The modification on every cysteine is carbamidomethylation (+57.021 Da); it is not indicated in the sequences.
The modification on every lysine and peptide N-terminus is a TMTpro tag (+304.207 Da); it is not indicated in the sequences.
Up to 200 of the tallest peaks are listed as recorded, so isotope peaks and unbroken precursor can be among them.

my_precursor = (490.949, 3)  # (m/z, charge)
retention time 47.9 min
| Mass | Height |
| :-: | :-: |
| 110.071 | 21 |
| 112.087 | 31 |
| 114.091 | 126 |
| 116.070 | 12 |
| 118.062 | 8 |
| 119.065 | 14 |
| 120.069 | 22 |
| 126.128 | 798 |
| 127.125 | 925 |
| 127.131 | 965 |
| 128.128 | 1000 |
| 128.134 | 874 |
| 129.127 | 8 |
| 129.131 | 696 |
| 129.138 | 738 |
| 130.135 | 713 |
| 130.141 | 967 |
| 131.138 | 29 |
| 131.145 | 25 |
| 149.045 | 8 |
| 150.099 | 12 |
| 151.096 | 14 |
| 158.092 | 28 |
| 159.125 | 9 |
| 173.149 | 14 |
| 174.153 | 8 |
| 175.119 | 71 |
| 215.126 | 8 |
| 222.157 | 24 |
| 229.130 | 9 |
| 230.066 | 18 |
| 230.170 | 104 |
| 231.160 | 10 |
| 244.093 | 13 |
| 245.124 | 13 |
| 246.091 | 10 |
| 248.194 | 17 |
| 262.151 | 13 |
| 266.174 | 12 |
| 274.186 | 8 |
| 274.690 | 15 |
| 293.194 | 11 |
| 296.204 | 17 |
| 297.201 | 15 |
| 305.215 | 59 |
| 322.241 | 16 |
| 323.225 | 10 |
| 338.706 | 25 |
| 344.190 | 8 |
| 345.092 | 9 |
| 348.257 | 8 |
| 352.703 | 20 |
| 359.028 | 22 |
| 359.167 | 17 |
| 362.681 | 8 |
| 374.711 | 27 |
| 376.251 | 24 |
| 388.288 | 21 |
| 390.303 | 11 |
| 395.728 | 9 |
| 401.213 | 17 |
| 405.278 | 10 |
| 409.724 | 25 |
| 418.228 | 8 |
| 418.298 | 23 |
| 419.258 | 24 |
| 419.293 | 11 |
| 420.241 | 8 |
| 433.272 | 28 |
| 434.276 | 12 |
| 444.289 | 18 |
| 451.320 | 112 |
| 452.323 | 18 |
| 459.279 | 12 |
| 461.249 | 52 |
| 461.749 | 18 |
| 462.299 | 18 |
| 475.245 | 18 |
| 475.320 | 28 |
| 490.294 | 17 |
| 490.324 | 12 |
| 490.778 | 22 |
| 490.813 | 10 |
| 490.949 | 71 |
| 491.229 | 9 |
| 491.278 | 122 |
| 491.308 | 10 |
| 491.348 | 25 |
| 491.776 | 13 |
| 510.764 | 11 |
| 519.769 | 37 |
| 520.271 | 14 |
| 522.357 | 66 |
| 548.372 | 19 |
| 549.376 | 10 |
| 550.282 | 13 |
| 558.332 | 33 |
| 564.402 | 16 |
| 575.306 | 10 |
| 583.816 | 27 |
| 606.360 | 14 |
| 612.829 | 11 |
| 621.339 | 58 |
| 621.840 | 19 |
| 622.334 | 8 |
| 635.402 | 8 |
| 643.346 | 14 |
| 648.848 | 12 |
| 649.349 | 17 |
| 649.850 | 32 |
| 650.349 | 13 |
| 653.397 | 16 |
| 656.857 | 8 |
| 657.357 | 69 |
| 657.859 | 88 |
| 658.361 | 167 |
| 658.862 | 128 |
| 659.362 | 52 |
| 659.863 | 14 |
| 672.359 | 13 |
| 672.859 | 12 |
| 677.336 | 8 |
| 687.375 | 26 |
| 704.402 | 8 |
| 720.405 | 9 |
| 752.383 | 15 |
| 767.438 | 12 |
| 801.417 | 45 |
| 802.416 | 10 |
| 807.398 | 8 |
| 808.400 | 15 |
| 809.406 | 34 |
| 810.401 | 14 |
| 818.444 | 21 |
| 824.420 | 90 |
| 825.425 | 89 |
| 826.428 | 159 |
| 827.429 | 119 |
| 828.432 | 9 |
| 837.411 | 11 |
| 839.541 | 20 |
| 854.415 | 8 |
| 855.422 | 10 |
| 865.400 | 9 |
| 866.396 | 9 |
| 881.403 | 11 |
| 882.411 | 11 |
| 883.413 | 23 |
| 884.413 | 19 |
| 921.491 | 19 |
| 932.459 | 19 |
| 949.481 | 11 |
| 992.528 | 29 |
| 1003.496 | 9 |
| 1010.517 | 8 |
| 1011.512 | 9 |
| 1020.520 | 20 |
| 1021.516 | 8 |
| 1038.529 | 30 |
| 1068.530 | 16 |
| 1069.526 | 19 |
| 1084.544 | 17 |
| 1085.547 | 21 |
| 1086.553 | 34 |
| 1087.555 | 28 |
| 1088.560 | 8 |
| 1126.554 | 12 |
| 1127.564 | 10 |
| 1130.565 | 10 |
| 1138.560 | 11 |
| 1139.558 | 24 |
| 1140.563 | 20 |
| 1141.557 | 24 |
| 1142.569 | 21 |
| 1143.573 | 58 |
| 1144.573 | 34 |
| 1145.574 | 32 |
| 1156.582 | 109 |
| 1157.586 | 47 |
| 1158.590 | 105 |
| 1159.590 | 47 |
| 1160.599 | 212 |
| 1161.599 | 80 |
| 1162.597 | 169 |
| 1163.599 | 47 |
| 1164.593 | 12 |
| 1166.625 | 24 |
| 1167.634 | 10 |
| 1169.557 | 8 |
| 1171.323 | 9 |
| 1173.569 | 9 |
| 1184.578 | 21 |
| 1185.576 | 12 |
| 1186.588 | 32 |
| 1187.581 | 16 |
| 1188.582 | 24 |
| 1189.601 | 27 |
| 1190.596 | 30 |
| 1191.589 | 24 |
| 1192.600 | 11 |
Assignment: RNENMAK, probability 90%
Modified residues: only the fixed ones | Formula: C49[13C]14H109N15[15N]4O18S | Explained intensity: 65% | Bonds covered: 5 of 6 | Observed mass: 1469.825 Da
Labelled peaks: 451.320 (y1) | 522.357 (y2) | 653.397 (y3) | 767.438 (y4) | 1010.517 (y6) | 231.160 (b1++) | 704.402 (b3) | 352.703 (b3++) | 818.444 (b4) | 409.724 (b4++) | 949.481 (b5) | 475.245 (b5++) | 1020.520 (b6) | 510.764 (b6++) | 558.332 (b2-NH3) | 687.375 (b3-NH3) | 344.190 (b3-NH3++) | 801.417 (b4-NH3) | 401.213 (b4-NH3++) | 932.459 (b5-NH3) | 1003.496 (b6-NH3) | 921.491 (a5) | 992.528 (a6) | 490.949 (p+++) | 112.087 (Imm-R-NH3) | 305.215 (whole tag) | 126.128 (reporter ion) | 127.125 (reporter ion) | 127.131 (reporter ion) | 128.128 (reporter ion) | 128.134 (reporter ion) | 129.127 (reporter ion) | 129.131 (reporter ion) | 129.138 (reporter ion) | 130.135 (reporter ion) | 130.141 (reporter ion) | 131.138 (reporter ion) | 131.145 (reporter ion) | 452.323 (y1 13C) | 802.416 (b4-NH3 13C) | 1011.512 (y6 13C) | 1021.516 (b6 13C)

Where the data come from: The sample material stems from Homo sapiens. Enzyme used for proteolysis: trypsin. Acquisition details: instrument Orbitrap Exploris 480, fragmentation HCD.